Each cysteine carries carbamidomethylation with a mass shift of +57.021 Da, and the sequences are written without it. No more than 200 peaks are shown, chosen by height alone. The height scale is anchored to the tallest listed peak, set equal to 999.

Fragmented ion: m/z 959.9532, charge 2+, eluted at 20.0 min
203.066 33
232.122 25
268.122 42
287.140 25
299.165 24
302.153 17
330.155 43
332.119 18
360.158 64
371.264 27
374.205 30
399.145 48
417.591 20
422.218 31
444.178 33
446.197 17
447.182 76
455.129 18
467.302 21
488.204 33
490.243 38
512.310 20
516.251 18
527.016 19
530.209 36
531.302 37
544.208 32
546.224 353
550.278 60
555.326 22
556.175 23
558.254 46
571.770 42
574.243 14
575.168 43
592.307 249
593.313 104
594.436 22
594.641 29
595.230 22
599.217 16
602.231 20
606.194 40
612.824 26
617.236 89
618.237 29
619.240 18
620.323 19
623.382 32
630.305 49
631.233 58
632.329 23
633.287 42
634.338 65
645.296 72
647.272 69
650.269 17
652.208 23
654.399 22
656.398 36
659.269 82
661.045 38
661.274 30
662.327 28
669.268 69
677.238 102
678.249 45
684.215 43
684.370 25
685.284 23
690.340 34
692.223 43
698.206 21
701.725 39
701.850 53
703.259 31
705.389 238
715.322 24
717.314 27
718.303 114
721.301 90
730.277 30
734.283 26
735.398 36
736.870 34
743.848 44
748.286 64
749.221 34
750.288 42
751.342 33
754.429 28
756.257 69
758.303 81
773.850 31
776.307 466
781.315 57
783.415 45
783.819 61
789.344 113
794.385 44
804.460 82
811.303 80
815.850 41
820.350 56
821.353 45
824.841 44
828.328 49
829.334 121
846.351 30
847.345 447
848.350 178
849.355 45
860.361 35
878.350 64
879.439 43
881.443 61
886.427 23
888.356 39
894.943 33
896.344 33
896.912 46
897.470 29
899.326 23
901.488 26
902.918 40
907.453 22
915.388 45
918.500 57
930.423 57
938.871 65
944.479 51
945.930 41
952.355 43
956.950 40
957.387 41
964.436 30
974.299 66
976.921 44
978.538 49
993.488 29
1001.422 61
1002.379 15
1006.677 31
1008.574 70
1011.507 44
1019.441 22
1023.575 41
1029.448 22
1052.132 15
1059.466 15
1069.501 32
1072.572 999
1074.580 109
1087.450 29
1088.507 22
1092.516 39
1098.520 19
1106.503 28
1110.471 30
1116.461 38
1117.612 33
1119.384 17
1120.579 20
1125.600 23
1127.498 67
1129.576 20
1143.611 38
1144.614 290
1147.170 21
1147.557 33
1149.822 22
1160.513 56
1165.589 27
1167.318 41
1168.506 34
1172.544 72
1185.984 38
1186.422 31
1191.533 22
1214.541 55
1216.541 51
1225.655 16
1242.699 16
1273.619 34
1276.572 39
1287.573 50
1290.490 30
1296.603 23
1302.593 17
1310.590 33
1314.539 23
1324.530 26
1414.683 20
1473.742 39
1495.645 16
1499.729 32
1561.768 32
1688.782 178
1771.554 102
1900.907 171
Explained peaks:
592.307 y5
705.389 y6
804.460 y7
918.500 y8
1072.572 y10
1143.611 y11
736.870 y14++
360.158 b3
447.182 b4
677.238 b6
776.307 b7
847.345 b8
1001.422 b10
1008.574 y10-CH4SO
1225.655 y12-NH3
544.208 b5-H2O
758.303 b7-H2O
829.334 b8-H2O
1310.590 b13-NH3
593.313 y5 13C
848.350 b8 13C
849.355 b8 13C2
Candidates, best first: {"MVESDDVAPGNVLGIM(ox)QK": "good"}
Mods: oxidation on M16; Elemental formula: C80H135N21O29S2; Precursor mass error: -13.4 ppm; Explained intensity: 32%; Backbone bonds with an ion: 9 of 17; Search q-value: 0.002; Measured neutral mass: 1917.892 Da; Termini: one end was not made by the enzyme; Order taken from the database: M1-E3, P9-G10, G14-K18

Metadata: Proteolytic enzyme: trypsin. The experiment used timsTOF Pro as its mass spectrometer.